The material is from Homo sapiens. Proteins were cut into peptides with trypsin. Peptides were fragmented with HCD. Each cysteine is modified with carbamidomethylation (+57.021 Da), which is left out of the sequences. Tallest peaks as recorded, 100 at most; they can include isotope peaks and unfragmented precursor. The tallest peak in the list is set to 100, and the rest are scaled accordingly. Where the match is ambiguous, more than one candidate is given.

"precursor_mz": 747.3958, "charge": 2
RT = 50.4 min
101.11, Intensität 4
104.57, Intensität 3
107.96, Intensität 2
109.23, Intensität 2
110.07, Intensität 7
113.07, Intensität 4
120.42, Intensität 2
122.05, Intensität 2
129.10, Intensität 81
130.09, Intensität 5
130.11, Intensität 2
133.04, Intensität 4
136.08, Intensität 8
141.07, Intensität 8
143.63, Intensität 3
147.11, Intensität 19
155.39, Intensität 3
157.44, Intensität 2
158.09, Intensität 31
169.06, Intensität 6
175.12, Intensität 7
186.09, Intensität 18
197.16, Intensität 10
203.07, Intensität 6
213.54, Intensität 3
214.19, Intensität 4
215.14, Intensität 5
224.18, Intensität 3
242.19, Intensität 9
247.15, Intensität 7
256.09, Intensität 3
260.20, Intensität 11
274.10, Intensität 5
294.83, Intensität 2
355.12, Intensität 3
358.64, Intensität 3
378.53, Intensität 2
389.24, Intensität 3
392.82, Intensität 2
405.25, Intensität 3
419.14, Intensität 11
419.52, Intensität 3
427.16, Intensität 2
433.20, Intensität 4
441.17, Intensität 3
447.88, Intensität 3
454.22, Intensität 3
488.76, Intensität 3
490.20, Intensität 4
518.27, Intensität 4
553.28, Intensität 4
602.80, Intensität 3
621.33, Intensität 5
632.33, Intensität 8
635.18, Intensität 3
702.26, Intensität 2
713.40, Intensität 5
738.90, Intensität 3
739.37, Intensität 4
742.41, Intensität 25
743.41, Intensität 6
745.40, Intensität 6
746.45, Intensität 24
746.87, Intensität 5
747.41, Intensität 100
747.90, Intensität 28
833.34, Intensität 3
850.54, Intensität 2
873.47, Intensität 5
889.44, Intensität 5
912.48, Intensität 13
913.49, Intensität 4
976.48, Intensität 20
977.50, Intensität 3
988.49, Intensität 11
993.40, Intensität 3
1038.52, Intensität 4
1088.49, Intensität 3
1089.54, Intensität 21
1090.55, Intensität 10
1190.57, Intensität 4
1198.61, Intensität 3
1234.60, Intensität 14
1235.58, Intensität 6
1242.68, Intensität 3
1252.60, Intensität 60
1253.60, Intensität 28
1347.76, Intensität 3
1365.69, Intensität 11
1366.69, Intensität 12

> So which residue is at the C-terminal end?
K, lysine.

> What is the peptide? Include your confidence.
1. KIYTDQLNEEIK (very high)

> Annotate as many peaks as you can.
a1 at 101.11, y1-18 at 129.10, y1-17 at 130.09, y1-18 M+1 at 130.11, immonium Y at 136.08, y1 at 147.11, a2 at 214.19, b2-18 at 224.18, b2 at 242.19, y2 at 260.20, y3 at 389.24, b3 at 405.25, b8^2 at 488.76, y4 at 518.27, b9^2 at 553.28, b5 at 621.33, y5 at 632.33, prec-17^2 at 738.90, y6 at 745.40, y7 at 873.47, y8 at 988.49, y9 at 1089.54, y9 M+1 at 1090.55, b10 at 1234.60, y10-17 at 1235.58, y10 at 1252.60, y10 M+1 at 1253.60, y11 at 1365.69, y11 M+1 at 1366.69

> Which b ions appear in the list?
b2, b3, b5, b8, b9 and b10.

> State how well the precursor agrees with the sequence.
Compared with the calculated m/z (747.3959), the error amounts to -0.2 ppm.

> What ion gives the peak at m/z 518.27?
Ion: y4. m/z: 518.27. Corresponds to the last 4 residues (EEIK), charge 1+.

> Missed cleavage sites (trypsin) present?
Number missed: 1, directly after K1.